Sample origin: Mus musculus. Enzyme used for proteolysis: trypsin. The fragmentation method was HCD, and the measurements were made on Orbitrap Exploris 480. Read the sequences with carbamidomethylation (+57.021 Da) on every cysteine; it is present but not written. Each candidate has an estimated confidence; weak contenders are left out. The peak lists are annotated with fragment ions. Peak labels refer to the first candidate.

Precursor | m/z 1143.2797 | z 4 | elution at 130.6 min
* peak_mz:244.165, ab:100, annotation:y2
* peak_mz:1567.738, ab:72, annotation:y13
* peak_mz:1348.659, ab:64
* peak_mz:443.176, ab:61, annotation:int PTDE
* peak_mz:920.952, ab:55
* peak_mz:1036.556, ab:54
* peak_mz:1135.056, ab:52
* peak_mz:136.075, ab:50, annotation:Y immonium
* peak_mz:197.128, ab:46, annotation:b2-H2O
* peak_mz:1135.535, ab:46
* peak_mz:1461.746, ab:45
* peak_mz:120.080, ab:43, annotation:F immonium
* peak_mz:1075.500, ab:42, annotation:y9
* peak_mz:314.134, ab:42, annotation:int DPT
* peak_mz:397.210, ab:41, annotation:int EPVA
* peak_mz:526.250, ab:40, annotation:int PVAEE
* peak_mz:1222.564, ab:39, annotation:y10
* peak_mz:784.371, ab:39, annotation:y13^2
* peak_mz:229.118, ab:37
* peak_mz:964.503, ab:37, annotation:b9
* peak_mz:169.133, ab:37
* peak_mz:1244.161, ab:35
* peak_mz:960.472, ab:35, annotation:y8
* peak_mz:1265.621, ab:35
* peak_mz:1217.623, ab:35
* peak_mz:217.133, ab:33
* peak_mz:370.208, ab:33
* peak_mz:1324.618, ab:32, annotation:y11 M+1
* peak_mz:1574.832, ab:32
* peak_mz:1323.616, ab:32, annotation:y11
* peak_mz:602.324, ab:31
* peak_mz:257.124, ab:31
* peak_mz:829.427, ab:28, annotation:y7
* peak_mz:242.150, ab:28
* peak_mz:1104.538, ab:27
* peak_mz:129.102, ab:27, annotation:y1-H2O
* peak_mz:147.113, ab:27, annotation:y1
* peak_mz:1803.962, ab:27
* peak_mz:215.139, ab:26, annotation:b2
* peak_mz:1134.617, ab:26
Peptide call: ITVEEALAHPYLEQYYDPTDEPVAEEPFTFDMELDDLPK (0.90)
Chemical formula: C208H301N43O71S | Cleavages seen: 10 of 38 | Species: Mus musculus | Residues the ladder does not order: I1-T2, V3-H9, P10-E26, P27-F28, E33-L37